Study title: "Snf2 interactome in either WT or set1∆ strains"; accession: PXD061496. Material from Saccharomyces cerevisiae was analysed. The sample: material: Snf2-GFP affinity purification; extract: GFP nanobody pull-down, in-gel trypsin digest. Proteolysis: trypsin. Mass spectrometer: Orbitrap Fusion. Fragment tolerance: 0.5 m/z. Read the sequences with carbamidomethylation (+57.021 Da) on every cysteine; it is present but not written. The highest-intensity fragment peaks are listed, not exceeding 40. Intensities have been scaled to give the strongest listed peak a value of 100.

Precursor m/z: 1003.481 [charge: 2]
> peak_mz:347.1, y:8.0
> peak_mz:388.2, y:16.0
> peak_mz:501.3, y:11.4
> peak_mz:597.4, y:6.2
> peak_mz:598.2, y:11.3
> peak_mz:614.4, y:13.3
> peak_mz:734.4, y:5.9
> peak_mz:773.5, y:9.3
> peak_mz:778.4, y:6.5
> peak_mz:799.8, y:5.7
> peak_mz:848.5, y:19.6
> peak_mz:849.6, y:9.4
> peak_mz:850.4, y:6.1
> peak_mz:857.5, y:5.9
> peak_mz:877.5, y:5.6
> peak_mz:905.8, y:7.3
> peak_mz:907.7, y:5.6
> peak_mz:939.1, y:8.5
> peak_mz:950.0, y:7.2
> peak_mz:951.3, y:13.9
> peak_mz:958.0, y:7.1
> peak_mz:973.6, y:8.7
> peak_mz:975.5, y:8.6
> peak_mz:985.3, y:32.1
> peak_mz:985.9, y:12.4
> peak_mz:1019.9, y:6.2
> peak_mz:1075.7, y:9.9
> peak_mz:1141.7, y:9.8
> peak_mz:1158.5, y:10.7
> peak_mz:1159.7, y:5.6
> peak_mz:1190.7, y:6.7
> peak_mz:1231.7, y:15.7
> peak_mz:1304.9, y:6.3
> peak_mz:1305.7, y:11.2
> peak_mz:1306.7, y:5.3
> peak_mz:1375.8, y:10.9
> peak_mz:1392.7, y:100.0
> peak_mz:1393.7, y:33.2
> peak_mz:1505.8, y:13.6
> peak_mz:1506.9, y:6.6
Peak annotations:
347.1  y3 +AEK
734.4  y7
848.5  y8 +N
1075.7  y10 +NI
1190.7  y11 +S[+27.9949]
1305.7  y12 +D
1392.7  y13 +S
1505.8  y14 +I
388.2  b3 +CLN
501.3  b4 +L
614.4  b5 +I
1158.5  b10
1375.8  y13-NH3
597.4  b5-NH3
1141.7  b10-NH3
849.6  y8 M+1
1306.7  y12 M+1
1393.7  y13 M+1
1506.9  y14 M+1
Proposed sequence: CLNLISDS[+27.9949]NINNSSVAEK (prob. 85%); else something unlisted (prob. 15%)
Modified residues: formylation on S8; Matched intensity: 61%; Protein's organism: Saccharomyces cerevisiae; Observed mass: 2004.947 Da